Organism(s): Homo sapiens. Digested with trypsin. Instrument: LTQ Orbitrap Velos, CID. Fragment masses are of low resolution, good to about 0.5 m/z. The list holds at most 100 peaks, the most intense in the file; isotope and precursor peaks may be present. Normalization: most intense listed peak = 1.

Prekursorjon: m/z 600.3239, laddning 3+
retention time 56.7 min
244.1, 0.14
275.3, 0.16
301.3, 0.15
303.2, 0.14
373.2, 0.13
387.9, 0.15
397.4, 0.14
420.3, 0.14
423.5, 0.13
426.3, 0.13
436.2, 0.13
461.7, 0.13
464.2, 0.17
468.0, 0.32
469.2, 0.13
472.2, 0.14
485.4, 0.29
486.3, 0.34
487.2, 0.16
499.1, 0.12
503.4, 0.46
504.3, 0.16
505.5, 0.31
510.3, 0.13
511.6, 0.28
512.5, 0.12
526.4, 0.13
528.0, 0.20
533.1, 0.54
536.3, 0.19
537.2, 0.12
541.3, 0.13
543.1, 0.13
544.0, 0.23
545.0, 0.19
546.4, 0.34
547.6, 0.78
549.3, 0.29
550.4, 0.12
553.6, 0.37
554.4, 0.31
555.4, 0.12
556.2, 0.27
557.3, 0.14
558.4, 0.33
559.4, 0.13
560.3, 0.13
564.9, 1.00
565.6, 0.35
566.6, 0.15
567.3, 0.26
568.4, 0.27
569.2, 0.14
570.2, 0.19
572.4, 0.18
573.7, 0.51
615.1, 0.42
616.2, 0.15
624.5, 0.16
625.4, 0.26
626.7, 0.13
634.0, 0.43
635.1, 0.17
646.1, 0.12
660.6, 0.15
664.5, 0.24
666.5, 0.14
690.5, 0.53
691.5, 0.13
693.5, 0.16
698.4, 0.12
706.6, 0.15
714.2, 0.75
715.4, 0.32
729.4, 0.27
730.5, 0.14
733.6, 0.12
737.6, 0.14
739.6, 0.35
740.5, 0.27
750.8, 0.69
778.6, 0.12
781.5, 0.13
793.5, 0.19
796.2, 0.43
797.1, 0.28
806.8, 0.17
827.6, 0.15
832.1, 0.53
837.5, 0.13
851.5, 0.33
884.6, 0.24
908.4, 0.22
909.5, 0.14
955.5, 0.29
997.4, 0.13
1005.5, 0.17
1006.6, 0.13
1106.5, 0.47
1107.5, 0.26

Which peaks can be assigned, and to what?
{"436.2": "y3 +K(+8.01)DR(+10.01)", "549.3": "y4 +L", "664.5": "y5 +D", "793.5": "y6 +E", "908.4": "y7 +D", "505.5": "y8^2 +T", "1106.5": "y9 +P", "553.6": "y9^2", "634.0": "y10^2 +C(+57.02)", "690.5": "y11^2 +I", "739.6": "y12^2 +V", "796.2": "y13^2 +I", "832.1": "y14^2 +A", "420.3": "b4", "693.5": "b6 +IC(+57.02)", "568.4": "b10^2", "750.8": "b13^2 +DLK(+8.01)", "303.2": "b3-18", "550.4": "y4 iso1", "909.5": "y7 iso1", "1107.5": "y9 iso1"}

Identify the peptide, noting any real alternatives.
1. K(+8.01)AIVIC(+57.02)PTDEDLK(+8.01)DR(+10.01): 0.99

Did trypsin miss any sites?
None present.

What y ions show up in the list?
y3, y4, y5, y6, y7, y8, y9, y10, y11, y12, y13 and y14.

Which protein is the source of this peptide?
Heterogeneous nuclear ribonucleoprotein U-like protein 1 (HNRNPUL1, Q9BUJ2), residues 527 to 541.

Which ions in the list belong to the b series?
b4, b6, b10 and b13.